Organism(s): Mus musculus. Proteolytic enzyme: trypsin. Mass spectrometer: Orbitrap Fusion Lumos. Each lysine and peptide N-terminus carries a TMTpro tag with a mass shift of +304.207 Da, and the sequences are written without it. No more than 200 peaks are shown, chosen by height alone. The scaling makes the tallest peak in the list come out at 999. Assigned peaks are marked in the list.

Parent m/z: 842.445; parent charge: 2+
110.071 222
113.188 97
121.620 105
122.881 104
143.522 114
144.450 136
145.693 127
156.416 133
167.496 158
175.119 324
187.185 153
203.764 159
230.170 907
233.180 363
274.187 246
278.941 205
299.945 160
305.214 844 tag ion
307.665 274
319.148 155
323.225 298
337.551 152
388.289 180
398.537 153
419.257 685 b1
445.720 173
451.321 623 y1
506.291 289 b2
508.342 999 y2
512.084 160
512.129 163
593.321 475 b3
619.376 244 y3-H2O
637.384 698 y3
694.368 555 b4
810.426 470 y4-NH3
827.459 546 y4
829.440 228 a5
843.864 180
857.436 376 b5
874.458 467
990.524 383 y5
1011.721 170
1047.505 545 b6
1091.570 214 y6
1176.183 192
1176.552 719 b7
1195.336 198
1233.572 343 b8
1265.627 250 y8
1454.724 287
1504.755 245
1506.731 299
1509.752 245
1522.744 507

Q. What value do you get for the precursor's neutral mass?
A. Mass (neutral) 1682.875 Da, computed as (m/z − 1.00728) × 2.

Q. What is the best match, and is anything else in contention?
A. NSSTYW[Trp->Kynurenin]EGK
Probability: 90%
Not ruled out: none close